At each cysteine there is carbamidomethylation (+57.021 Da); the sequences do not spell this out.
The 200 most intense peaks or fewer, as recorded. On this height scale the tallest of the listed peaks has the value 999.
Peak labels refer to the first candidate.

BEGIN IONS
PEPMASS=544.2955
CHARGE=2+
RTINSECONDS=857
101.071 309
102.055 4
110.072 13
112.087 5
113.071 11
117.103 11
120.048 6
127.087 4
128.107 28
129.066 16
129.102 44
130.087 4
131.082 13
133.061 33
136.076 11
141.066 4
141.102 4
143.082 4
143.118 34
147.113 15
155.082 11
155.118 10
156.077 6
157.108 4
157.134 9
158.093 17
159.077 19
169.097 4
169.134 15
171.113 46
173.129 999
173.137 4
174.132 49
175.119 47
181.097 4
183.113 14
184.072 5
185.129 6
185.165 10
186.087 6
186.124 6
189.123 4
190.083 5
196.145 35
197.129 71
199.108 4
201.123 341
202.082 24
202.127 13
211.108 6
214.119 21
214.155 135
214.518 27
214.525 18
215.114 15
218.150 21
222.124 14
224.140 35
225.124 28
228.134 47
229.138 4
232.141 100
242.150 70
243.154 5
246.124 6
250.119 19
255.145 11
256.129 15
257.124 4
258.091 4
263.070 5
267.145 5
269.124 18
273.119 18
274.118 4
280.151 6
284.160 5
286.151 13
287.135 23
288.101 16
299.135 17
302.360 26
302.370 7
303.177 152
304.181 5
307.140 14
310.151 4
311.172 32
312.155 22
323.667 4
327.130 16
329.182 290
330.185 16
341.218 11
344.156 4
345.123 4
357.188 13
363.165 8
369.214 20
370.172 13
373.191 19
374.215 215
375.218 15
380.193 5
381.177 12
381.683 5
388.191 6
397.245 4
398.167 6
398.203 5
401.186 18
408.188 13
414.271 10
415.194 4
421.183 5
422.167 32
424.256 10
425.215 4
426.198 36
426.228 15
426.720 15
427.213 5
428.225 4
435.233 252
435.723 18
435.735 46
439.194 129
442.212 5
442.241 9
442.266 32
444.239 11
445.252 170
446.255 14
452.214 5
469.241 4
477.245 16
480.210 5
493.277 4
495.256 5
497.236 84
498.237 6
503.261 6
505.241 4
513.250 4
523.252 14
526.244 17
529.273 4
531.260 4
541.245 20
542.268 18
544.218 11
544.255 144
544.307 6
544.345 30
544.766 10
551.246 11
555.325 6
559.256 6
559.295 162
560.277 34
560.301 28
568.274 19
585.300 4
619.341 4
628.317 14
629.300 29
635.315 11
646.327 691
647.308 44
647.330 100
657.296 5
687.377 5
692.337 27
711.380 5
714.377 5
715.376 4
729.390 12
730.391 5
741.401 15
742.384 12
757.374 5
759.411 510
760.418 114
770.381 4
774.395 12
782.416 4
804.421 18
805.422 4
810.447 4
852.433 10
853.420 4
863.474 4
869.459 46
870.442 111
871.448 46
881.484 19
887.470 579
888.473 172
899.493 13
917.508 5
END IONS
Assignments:
* 175.12 = y1
* 232.14 = y2
* 303.18 = y3
* 374.22 = y4
* 445.25 = y5
* 559.30 = y6
* 280.15 = y6++
* 646.33 = y7
* 323.67 = y7++
* 759.41 = y8
* 887.47 = y9
* 444.24 = y9++
* 201.12 = b2
* 329.18 = b3
* 442.27 = b4
* 714.38 = b7
* 157.11 = y1-H2O
* 158.09 = y1-NH3
* 215.11 = y2-NH3
* 286.15 = y3-NH3
* 357.19 = y4-NH3
* 428.23 = y5-NH3
* 542.27 = y6-NH3
* 628.32 = y7-H2O
* 629.30 = y7-NH3
* 741.40 = y8-H2O
* 742.38 = y8-NH3
* 869.46 = y9-H2O
* 870.44 = y9-NH3
* 435.23 = y9-H2O++
* 435.72 = y9-NH3++
* 183.11 = b2-H2O
* 311.17 = b3-H2O
* 312.16 = b3-NH3
* 424.26 = b4-H2O
* 173.13 = a2
* 414.27 = a4
* 129.07 = internal AG
* 143.08 = internal AA
* 184.07 = internal SN-H2O
* 186.09 = internal NA
* 202.08 = internal SN
* 214.12 = internal AAA
* 214.16 = internal QL-CO
* 228.13 = internal VQ
* 242.15 = internal QL
* 257.12 = internal NAA
* 273.12 = internal SNA
* 341.22 = internal VQL
* 344.16 = internal SNAA
* 101.07 = Imm-Q
* 112.09 = Imm-R-NH3
* 174.13 = a2 M+1
* 202.13 = b2 M+1
* 229.14 = internal VQ M+1
* 243.15 = internal QL M+1
* 304.18 = y3 M+1
* 330.19 = b3 M+1
* 375.22 = y4 M+1
* 435.74 = y9-H2O++ M+1
* 446.26 = y5 M+1
* 560.30 = y6 M+1
* 647.33 = y7 M+1
* 715.38 = b7 M+1
* 760.42 = y8 M+1
* 871.45 = y9-NH3 M+1
* 888.47 = y9 M+1
Peptide candidates:
  TVQLSNAAAGR, probability 0.99
Mods: none; Explained intensity: 76%; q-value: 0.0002; Stretches of unproven order: T1-V2

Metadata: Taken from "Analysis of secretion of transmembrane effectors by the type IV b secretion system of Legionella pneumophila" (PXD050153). Species sampled: Legionella pneumophila. Enzyme: trypsin. The instrument in this experiment was Q Exactive; ions were fragmented by HCD.